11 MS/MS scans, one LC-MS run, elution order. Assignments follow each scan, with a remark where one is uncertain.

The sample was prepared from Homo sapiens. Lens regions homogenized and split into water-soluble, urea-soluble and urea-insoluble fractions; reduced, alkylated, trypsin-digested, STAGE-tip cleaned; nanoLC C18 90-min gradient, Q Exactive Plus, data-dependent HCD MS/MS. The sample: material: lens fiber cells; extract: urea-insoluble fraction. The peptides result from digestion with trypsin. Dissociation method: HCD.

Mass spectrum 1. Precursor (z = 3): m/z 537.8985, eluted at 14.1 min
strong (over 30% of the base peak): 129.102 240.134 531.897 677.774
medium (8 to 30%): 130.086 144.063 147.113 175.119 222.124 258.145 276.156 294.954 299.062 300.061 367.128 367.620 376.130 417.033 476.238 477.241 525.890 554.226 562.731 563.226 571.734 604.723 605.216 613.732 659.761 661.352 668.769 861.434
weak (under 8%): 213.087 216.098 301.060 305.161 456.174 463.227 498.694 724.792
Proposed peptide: EKPDQDAEGKAEEK with a calcium ion in place of two protons (+37.947 Da) (unlocalised)
How sure: 0.90
Protein: Brain acid soluble protein 1 (BASP1, P80723)
Assignments: 129.102 -> y1-H2O, 130.086 -> y1-NH3, 147.113 -> y1, 213.087 -> int. PD, 240.134 -> b2-H2O, 258.145 -> b2, 276.156 -> y2, 367.128 -> b6-H2O++, 367.620 -> b6-NH3++, 376.130 -> b6++, 476.238 -> y4, 498.694 -> y9-H2O++, 531.897 -> p-H2O+++, 562.731 -> y10-H2O++, 563.226 -> y10-NH3++, 571.734 -> y10++, 659.761 -> b12-H2O++, 661.352 -> y6, 668.769 -> b12++, 677.774 -> y12++, 861.434 -> y8

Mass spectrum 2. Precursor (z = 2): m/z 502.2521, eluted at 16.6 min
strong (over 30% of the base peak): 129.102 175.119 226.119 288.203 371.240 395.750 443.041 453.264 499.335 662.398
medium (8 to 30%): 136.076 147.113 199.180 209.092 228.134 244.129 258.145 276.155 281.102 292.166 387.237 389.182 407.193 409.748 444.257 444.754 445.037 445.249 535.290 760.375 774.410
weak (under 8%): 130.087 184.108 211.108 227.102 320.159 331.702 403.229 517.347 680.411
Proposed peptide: DKYKT[Phospho]LR
How sure: 0.99
Modified residues: phosphorylation on T5
Formula: C41H71N12O15P
Monoisotopic mass: 1002.4899 Da
Error: -0.3 ppm
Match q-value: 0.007
Assignments: 136.076 -> immonium Y, 175.119 -> y1, 226.119 -> b2-H2O, 227.102 -> b2-NH3, 244.129 -> b2, 288.203 -> y2, 292.166 -> int. KY, 331.702 -> y5-H3PO4++, 371.240 -> y3-H3PO4, 389.182 -> b3-H2O, 395.750 -> y6-H3PO4++, 407.193 -> b3, 453.264 -> p-H3PO4++, 499.335 -> y4-H3PO4, 535.290 -> b4, 662.398 -> y5-H3PO4, 760.375 -> y5

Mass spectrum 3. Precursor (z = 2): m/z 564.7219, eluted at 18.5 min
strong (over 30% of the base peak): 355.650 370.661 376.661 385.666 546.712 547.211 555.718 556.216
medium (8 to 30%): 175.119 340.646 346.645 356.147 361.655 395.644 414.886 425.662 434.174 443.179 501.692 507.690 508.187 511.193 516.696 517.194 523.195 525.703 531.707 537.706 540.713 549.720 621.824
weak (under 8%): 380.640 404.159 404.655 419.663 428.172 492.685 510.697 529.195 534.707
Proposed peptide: no peptide assigned

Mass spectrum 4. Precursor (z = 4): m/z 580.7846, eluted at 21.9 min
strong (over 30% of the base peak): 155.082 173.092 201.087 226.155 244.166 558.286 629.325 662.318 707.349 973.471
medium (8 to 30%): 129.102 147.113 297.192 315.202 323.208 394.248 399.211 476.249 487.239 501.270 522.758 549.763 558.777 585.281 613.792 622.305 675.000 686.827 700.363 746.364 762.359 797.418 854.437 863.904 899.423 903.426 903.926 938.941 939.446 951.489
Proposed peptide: unknown

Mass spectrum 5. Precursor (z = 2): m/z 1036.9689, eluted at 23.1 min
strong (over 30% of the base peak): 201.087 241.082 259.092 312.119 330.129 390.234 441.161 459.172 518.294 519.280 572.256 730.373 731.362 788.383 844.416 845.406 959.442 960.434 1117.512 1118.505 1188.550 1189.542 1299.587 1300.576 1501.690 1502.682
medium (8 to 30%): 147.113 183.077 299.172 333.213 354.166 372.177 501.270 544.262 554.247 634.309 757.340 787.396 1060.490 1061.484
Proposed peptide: EAEELGQQAGTN[Deamidated]GGPDQGSVK
How sure: 0.98
Modified residues: deamidation on N12
Formula: C83H133N25O37
Monoisotopic mass: 2071.9294 Da
Error: -3.0 ppm
Protein: Gap junction alpha-8 protein (GJA8, P48165)
Assignments: 147.113 -> y1, 183.077 -> b2-H2O, 201.087 -> b2, 241.082 -> int. EE-H2O, 259.092 -> int. EE, 299.172 -> int. LGQ, 312.119 -> b3-H2O, 330.129 -> b3, 333.213 -> y3, 354.166 -> int. EEL-H2O, 372.177 -> int. EEL, 390.234 -> y4, 441.161 -> b4-H2O, 459.172 -> b4, 501.270 -> y5-NH3, 518.294 -> y5, 544.262 -> a5, 554.247 -> b5-H2O, 572.256 -> b5, 730.373 -> y7, 757.340 -> b7, 787.396 -> y8, 844.416 -> y9, 959.442 -> y10, 1060.490 -> y11, 1061.484 -> y11 isotope, 1117.512 -> y12, 1188.550 -> y13, 1299.587 -> y14-NH3, 1501.690 -> y16, 1502.682 -> y16 isotope

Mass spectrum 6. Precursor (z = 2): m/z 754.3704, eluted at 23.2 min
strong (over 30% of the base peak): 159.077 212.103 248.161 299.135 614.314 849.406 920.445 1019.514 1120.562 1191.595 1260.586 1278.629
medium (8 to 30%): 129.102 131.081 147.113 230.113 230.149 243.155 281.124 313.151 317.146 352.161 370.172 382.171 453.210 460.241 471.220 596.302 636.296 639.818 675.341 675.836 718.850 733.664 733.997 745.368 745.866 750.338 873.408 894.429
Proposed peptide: no confident match

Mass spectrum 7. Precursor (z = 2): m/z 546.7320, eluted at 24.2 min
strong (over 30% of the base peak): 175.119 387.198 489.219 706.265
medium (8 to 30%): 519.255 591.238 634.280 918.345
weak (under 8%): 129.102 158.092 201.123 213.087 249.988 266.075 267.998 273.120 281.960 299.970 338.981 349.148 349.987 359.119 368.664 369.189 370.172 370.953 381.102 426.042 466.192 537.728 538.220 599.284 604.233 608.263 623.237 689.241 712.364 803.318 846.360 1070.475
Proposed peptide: DGGELPDPDR, carrying a sodium ion in place of a proton (+21.982 Da) at an undetermined site
How sure: 0.90
Protein: Cell adhesion molecule 2 (CADM2, Q8N3J6)
Assignments: 158.092 -> y1-NH3, 175.119 -> y1, 213.087 -> int. PD, 266.075 -> int. GGE[Cation:Na], 273.120 -> y2-NH3, 369.189 -> y3-H2O, 370.172 -> y3-NH3, 381.102 -> b4, 387.198 -> y3, 489.219 -> y9++, 537.728 -> p-H2O++, 538.220 -> p-NH3++, 591.238 -> b6, 599.284 -> y5, 706.265 -> b7, 712.364 -> y6, 803.318 -> b8, 846.360 -> y7-NH3, 918.345 -> b9

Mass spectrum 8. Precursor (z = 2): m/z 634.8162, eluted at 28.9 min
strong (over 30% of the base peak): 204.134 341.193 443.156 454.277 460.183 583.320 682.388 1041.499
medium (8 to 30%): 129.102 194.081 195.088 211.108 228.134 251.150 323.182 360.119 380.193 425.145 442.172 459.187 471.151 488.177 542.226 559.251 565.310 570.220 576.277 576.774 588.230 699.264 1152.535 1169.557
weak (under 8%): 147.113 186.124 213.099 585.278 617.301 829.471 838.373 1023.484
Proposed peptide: VQD[Dehydrated]DFVEIHGK
How sure: 0.45
Close rivals: VQDD[Dehydrated]FVEIHGK [0.45]
Protein: Alpha-crystallin A chain (CRYAA, P02489)
Assignments, taking the likeliest candidate: 129.102 -> y1-H2O, 147.113 -> y1, 186.124 -> y2-H2O, 195.088 -> int. HG, 204.134 -> y2, 211.108 -> b2-NH3, 228.134 -> b2, 251.150 -> int. IH, 323.182 -> y3-H2O, 341.193 -> y3, 360.119 -> int. D[Dehydrated]DF, 380.193 -> int. EIH, 454.277 -> y4, 459.187 -> int. D[Dehydrated]DFV, 488.177 -> int. QD[Dehydrated]DF, 565.310 -> y5-H2O, 570.220 -> b5-NH3, 576.277 -> y10-H2O++, 576.774 -> y10-NH3++, 583.320 -> y5, 585.278 -> y10++, 682.388 -> y6, 1023.484 -> y9-H2O, 1041.499 -> y9, 1152.535 -> y10-NH3, 1169.557 -> y10

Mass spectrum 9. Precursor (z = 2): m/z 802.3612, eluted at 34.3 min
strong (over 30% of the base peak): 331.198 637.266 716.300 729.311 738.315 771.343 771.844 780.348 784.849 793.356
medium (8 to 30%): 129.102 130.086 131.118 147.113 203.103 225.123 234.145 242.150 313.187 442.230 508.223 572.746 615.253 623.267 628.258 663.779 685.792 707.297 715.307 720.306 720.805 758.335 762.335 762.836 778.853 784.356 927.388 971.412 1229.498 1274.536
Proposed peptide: LQGTLFSTEEEPSK plus a calcium ion in place of two protons (+37.947 Da), site not determined
How sure: 0.40
Assignments: 129.102 -> y1-H2O, 130.086 -> y1-NH3, 147.113 -> y1, 225.123 -> b2-NH3, 234.145 -> y2, 242.150 -> b2, 313.187 -> y3-H2O, 331.198 -> y3, 442.230 -> y4-H2O, 793.356 -> p-H2O++

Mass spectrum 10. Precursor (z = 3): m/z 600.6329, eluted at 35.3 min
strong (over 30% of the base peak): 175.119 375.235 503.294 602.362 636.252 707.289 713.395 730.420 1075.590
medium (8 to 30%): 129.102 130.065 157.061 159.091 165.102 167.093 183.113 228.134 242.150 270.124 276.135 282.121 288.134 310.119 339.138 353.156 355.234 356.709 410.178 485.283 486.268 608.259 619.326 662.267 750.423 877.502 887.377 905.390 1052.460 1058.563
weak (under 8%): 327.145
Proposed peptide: EWGSH[Carbamidomethyl]APTFQVQSIR
How sure: 0.30
Close rivals: [Carbamidomethyl]-EWGSHAPTFQVQSIR [0.30]; E[Carbamidomethyl]WGSHAPTFQVQSIR [0.10]
Assignments, taking the likeliest candidate: 159.091 -> immonium W, 175.119 -> y1, 228.134 -> int. QV, 276.135 -> int. FQ, 282.121 -> int. SH[Carbamidomethyl], 288.134 -> a2, 353.156 -> int. SH[Carbamidomethyl]A, 356.709 -> y6-H2O++, 375.235 -> y3, 410.178 -> int. GSH[Carbamidomethyl]A, 485.283 -> y4-H2O, 486.268 -> y4-NH3, 503.294 -> y4, 602.362 -> y5, 636.252 -> b5-H2O, 707.289 -> b6-H2O, 713.395 -> y6-NH3, 730.420 -> y6, 905.390 -> b8-H2O, 1052.460 -> b9-H2O, 1058.563 -> y9-NH3, 1075.590 -> y9

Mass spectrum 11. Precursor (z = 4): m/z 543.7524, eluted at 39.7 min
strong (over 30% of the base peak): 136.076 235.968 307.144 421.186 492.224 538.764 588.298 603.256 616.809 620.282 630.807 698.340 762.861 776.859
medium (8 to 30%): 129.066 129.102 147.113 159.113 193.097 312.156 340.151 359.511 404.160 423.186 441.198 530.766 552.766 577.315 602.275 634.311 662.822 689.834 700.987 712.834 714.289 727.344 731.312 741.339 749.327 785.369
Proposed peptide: AGSVLVQAGPWVGYEQANC[Carbamidomethyl]K and a calcium ion in place of two protons (+37.947 Da), position not fixed by the fragments
How sure: 0.40
Assignments: 129.066 -> b2, 129.102 -> y1-H2O, 136.076 -> immonium Y, 147.113 -> y1, 307.144 -> y2, 404.160 -> y3-NH3, 421.186 -> y3, 492.224 -> y4, 603.256 -> y5-NH3, 620.282 -> y5